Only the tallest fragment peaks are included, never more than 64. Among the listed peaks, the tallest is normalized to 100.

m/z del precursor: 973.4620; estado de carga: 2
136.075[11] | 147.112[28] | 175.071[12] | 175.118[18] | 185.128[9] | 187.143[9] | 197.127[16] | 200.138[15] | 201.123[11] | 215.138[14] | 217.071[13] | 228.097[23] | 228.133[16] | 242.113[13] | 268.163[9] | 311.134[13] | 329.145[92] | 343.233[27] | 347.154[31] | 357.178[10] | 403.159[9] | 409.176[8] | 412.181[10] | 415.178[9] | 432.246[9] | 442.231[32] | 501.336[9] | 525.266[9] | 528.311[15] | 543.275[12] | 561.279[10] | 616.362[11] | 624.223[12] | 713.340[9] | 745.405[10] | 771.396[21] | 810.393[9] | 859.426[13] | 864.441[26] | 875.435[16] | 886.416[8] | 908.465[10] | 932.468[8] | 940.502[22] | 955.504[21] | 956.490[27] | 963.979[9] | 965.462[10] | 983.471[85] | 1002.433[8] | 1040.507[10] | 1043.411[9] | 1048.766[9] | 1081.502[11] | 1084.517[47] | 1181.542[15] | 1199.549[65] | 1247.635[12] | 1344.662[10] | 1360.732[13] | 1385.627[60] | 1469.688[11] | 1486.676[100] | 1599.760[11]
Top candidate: SSATITWDTPDNEGGAPVK
Est. probability: 0.99
Other possibilities: none
PTMs: none
Molecular formula: C83H128N22O32
Monoisotopic mass: 1944.9065 Da
Bond coverage: 12 of 18
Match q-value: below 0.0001
Taxon: Danio rerio
Measured neutral mass: 1944.909 Da
Residues the ladder does not order: A3-T4, N12-E13, G14-A16, P17-V18
Peaks accounted for:
136.075[11] ? | 147.112[28] y1+ | 175.071[12] b2+ | 175.118[18] ? | 185.128[9] ? | 187.143[9] int(TI-CO) | 197.127[16] int(PV) | 200.138[15] ? | 201.123[11] ? | 215.138[14] int(TI) | 217.071[13] ? | 228.097[23] b3-H2O+ | 228.133[16] ? | 242.113[13] ? | 268.163[9] int(APV) | 311.134[13] ? | 329.145[92] b4-H2O+ | 343.233[27] y3+ | 347.154[31] b4+ | 357.178[10] ? | 403.159[9] int(TWD) | 409.176[8] ? | 412.181[10] ? | 415.178[9] ? | 432.246[9] ? | 442.231[32] b5-H2O+ | 501.336[9] ? | 525.266[9] ? | 528.311[15] y6+ | 543.275[12] b6-H2O+ | 561.279[10] ? | 616.362[11] ? | 624.223[12] ? | 713.340[9] ? | 745.405[10] ? | 771.396[21] y8+ | 810.393[9] ? | 859.426[13] ? | 864.441[26] ? | 875.435[16] ? | 886.416[8] y9+ | 908.465[10] ? | 932.468[8] ? | 940.502[22] ? | 955.504[21] ? | 956.490[27] ? | 963.979[9] ? | 965.462[10] y10-H2O+ | 983.471[85] y10+ | 1002.433[8] ? | 1040.507[10] ? | 1043.411[9] ? | 1048.766[9] ? | 1081.502[11] ? | 1084.517[47] y11+ | 1181.542[15] y12-H2O+ | 1199.549[65] y12+ | 1247.635[12] ? | 1344.662[10] ? | 1360.732[13] ? | 1385.627[60] y13+ | 1469.688[11] ? | 1486.676[100] y14+ | 1599.760[11] y15+

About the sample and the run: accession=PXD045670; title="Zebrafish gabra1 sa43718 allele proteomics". Source species: Danio rerio. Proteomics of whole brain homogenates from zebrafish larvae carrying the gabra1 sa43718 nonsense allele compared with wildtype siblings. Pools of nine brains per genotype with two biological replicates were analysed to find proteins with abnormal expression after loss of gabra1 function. Sample conditions: material: whole brain homogenate. Proteins were cut into peptides with trypsin. For these measurements the instrument was Q Exactive.